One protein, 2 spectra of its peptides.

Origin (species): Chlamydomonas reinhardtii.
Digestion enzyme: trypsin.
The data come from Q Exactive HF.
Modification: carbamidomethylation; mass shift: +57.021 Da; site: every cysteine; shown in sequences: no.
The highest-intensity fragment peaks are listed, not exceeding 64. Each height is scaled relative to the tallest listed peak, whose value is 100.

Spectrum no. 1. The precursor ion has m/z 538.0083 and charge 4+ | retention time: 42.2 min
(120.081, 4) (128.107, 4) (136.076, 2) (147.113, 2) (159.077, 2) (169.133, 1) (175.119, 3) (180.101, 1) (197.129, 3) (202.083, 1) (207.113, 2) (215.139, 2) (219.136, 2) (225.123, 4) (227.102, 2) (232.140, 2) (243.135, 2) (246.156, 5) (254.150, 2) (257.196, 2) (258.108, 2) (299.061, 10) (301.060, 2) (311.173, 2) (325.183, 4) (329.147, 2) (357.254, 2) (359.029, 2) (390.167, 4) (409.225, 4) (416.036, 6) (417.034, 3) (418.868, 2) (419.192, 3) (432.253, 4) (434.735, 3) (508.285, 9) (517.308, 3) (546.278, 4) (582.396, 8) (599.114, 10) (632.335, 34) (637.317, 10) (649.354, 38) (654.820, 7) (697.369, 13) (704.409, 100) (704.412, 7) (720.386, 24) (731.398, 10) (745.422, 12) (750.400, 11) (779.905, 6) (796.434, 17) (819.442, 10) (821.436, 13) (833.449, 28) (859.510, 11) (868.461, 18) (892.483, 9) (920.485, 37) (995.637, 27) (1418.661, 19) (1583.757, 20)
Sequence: ASLM[+15.9949]FFQDSTHHVAESIGR
Certainty: 0.99
Identified fragments:
175.119 y1
232.140 y2
432.253 y4
632.335 y6
731.398 y7
868.461 y8
434.735 y8++
654.820 y12++
1583.757 y14
159.077 b2
419.192 b4
1418.661 y13-H2O
254.150 b3-H2O
120.081 immonium F

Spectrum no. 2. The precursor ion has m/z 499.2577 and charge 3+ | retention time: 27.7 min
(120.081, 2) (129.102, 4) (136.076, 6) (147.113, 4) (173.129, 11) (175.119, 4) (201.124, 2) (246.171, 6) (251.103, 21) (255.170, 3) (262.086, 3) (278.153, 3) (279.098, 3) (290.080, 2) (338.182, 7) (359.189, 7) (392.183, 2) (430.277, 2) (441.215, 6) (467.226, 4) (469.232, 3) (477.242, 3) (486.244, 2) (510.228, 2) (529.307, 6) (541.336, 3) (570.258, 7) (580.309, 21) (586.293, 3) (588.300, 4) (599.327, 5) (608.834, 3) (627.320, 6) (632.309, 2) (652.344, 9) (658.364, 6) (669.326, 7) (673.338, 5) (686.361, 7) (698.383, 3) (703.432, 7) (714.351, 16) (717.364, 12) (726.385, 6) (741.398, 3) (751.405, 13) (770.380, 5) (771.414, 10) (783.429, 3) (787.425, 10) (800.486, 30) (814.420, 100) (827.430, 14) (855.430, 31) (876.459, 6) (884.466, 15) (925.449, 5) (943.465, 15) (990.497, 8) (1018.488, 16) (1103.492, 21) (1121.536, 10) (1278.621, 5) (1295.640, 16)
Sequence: SINRDQLVEYMK
Certainty: 0.99
Identified fragments:
147.113 y1
278.153 y2
441.215 y3
570.258 y4
669.326 y5
1295.640 y10
201.124 b2
586.293 b5
714.351 b6
827.430 b7
129.102 y1-H2O
1278.621 y10-NH3
173.129 a2
686.361 a6
136.076 immonium Y
Looks chimeric with: DYICEPHLEYR/3 at m/z 498.89, with y1 175.119, b2 279.098, y2 338.182, b3 392.183, y3 467.226, y4 580.309, y5 717.364, y6 814.420, y7 943.465, y8 1103.492

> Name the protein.
mitochondrial processing peptidase (CHLRE_12g523850v5, A8J5P7).

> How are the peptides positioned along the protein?
SINRDQLVEYMK (222-233), ASLMFFQDSTHHVAESIGR (412-430).

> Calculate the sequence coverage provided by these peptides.
That is 31 of 495 residues, so 6%.